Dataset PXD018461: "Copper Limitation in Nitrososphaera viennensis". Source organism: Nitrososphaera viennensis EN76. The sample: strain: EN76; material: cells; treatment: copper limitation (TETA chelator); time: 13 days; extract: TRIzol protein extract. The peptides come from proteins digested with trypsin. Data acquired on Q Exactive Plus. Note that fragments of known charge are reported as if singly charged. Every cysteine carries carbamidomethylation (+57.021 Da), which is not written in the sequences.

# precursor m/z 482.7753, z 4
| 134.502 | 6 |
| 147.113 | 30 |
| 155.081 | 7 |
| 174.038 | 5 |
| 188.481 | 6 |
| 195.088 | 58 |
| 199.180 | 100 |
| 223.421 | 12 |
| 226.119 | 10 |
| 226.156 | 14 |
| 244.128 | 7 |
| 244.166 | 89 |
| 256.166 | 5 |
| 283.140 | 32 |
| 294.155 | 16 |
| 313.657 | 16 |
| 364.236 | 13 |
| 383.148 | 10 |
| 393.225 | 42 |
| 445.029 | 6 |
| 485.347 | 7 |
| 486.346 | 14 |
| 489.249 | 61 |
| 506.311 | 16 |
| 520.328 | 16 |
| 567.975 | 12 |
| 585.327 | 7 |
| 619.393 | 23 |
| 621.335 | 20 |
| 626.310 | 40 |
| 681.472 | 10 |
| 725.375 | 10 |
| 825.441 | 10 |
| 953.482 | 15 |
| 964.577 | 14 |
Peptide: LIHGVVLDKEVVHGGMPK
Estimated confidence: 99%
Next best: none found
Modifications: none | Precursor error: +0.4 ppm | Explained intensity: 76% | Cleavages seen: 10 of 17 | Protein: Archaeal thermosome (ths4, A0A060HLU1) | Position in protein: 215-232 | Species: Nitrososphaera viennensis | Neutral mass: 1927.072 Da | Stretches of unproven order: G4-V5, L7-K9, E10-V11, G14-M16
Peaks accounted for: y1 (147.113); internal-HG (195.088); a2 (199.180); y2-H2O (226.156); internal-DK (244.128); y2 (244.166); internal-GVV (256.166); internal-HGV (294.155); y6++ (313.657); b3 (364.236); internal-HGGM (383.148); internal-HGVV (393.225); y5 (489.249); b5 (520.328); y16+++ (567.975); b6 (619.393); y6 (626.310); y7 (725.375); y9 (953.482)